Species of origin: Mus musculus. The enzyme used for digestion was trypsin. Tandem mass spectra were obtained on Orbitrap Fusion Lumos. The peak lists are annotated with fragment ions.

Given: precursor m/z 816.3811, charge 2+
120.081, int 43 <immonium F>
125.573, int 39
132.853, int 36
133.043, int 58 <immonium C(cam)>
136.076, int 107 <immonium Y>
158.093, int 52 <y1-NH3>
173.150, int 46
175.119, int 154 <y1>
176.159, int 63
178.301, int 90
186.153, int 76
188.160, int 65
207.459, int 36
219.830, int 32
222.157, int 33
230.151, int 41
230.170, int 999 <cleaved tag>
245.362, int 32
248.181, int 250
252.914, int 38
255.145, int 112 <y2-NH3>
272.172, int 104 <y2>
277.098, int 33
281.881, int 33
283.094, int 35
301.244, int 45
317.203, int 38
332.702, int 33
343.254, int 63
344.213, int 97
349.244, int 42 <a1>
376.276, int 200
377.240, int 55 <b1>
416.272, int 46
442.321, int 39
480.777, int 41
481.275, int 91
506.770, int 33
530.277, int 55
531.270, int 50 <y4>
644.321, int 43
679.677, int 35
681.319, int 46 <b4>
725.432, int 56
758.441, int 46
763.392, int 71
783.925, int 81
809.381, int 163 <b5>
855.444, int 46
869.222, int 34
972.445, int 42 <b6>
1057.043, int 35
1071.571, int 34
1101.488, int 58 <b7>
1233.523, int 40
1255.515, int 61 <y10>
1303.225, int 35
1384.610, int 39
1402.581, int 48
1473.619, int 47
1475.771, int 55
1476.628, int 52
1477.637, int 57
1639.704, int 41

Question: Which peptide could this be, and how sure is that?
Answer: [TMT6plex]-FGC[Carbamidomethyl]SQYEC[Carbamidomethyl]VPR (confidence 0.99)

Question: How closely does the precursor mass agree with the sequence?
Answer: Error in ppm: +2.5 (calculated m/z 816.3790).

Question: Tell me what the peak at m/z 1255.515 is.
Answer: m/z 1255.515 = y10; the last 10 residues (GCSQYECVPR), charge 1+.